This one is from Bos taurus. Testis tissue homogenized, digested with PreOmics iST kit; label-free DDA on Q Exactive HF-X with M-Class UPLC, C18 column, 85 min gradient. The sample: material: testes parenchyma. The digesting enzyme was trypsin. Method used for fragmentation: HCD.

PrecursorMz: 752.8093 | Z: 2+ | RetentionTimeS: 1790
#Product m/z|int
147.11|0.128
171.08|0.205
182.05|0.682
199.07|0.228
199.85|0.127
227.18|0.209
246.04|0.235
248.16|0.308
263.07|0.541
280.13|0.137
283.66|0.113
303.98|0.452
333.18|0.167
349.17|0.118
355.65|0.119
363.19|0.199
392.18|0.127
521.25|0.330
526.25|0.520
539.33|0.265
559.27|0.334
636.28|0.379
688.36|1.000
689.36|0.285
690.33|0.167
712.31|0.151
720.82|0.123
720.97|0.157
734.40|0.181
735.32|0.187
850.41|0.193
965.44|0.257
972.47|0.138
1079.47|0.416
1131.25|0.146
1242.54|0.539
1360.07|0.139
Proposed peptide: DM(+15.99)YNDTLN(+0.98)GSTEK (confidence 98%)
Elemental formula: C60H93N15O28S
Calculated mass: 1503.6035 Da
Mass error: +0.4 ppm
Bond coverage: 7 of 12
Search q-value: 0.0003
Measured neutral mass: 1503.604 Da
Assigned peaks: 147.11 y1, 199.07 b2-CH4SO, 263.07 b2, 521.25 y5, 636.28 y6, 850.41 y8, 965.44 y9, 1079.47 y10, 1242.54 y11